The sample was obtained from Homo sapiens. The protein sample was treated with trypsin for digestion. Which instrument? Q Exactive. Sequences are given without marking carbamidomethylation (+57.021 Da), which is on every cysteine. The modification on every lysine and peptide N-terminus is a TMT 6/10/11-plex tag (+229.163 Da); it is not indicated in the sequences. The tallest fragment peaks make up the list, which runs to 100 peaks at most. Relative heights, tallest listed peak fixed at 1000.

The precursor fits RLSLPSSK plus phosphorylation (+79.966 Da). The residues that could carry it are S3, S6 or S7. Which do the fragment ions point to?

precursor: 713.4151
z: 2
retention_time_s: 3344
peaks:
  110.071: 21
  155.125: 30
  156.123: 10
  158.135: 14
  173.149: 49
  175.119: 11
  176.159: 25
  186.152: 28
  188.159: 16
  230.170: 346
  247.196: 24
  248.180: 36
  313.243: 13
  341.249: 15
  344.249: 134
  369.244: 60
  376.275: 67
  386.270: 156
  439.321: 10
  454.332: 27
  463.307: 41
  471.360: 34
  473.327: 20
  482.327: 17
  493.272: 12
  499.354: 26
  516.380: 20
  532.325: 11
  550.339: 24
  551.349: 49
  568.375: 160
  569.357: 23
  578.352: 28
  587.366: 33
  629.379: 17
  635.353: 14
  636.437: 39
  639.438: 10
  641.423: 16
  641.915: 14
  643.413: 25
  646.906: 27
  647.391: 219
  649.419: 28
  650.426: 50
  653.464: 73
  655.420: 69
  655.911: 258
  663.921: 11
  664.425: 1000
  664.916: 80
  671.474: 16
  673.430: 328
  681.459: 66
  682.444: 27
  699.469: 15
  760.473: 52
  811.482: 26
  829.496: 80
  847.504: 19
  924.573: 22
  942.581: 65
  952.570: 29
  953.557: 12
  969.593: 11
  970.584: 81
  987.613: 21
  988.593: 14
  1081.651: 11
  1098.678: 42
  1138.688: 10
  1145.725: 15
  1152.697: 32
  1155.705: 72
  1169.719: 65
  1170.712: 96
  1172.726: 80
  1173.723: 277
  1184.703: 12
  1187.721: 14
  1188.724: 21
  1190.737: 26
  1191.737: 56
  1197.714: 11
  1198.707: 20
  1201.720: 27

The ion evidence from y3 at 550.339, y4 at 647.391 and y5 at 760.473 matches a modified S3 and not a modification on S6. The evidence from y2 at 463.307, y4 at 647.391 and y5 at 760.473 fits S3 and not S7. RLS[Phospho]LPSSK, modified at S3.

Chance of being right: 98%
Matched peaks:
m/z 376.275: y1 +K
m/z 463.307: y2 +S
m/z 550.339: y3 +S
m/z 647.391: y4 +P
m/z 760.473: y5 +L
m/z 386.270: b1 +R
m/z 499.354: b2 +L
m/z 532.325: y3-H2O
m/z 629.379: y4-H2O
m/z 829.496: y6-H3PO4
m/z 942.581: y7-H3PO4
m/z 482.327: b2-NH3
m/z 568.375: b3-H3PO4
m/z 681.459: b4-H3PO4
m/z 952.570: b7-H3PO4
m/z 471.360: a2
m/z 664.425: precursor-H3PO4^2
m/z 230.170: whole tag